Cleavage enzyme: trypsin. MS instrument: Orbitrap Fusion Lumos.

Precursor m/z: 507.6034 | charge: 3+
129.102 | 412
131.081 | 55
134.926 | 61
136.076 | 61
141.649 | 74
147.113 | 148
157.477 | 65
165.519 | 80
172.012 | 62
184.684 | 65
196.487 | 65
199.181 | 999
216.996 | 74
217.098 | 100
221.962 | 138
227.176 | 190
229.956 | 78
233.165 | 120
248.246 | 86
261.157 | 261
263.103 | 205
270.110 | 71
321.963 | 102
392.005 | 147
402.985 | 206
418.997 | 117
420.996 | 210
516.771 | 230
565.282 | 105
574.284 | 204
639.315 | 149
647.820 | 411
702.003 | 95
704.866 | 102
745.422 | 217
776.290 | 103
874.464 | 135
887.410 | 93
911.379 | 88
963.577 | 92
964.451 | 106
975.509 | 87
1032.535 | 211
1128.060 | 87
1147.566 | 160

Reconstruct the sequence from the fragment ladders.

Precursor at m/z 507.6034 and 3+, hence neutral mass 1519.788 Da.

y ladder, starting at 19.018 for water plus a proton, read from the C-terminus:
y1 147.113: +128.095 = K
y2 261.157: +114.044 = N
y? 745.422: +484.265 = residues not identified by this step
y? 874.464: +129.042 = E
y? 975.509: +101.045 = T
y? 1032.535: +57.026 = G
Going from the last y ion to the whole peptide (MH+): 488.26 = residues not identified by this step

b series (read from the N-terminus; start 1.007, a proton):
b2 227.176: +226.169 = tentatively L/I + L/I
b? 1147.566: +920.390 = residues not identified by this step
Delta (MH+ - H2O - last b): 355.22 = residues not identified by this step

Across the two ladders, b 227.176 to the complement of y 1032.535: 262.09 = a gap consistent with D + F, or M + M
Across the two ladders, b 1147.566 to the complement of y 745.422: 371.19 = residues not identified by this step
Across the two ladders, b 1147.566 to the complement of y 261.157: 113.08 = L/I

These singly charged ions give only part of the sequence: [gap 226.169][gap 262.09]GTE[gap 371.19]LNK. Leu and Ile weigh the same, so both are written L.

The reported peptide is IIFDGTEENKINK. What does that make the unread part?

The gap of 226.169 is II, calculated 226.168.
The gap of 262.09 is FD, calculated 262.095.
The gap of 371.19 is ENK, calculated 371.180.
Its calculated mass is 1519.788 Da, and the precursor gives 1519.788.

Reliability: secure
Peaks accounted for: 147.113 [y1], 261.157 [y2], 131.081 [y2++], 745.422 [y6], 874.464 [y7], 975.509 [y8], 1032.535 [y9], 516.771 [y9++], 647.820 [y11++], 227.176 [b2], 1147.566 [b10], 574.284 [b10++], 129.102 [y1-H2O], 887.410 [b8-H2O], 565.282 [b10-H2O++], 199.181 [a2], 263.103 [internal FD]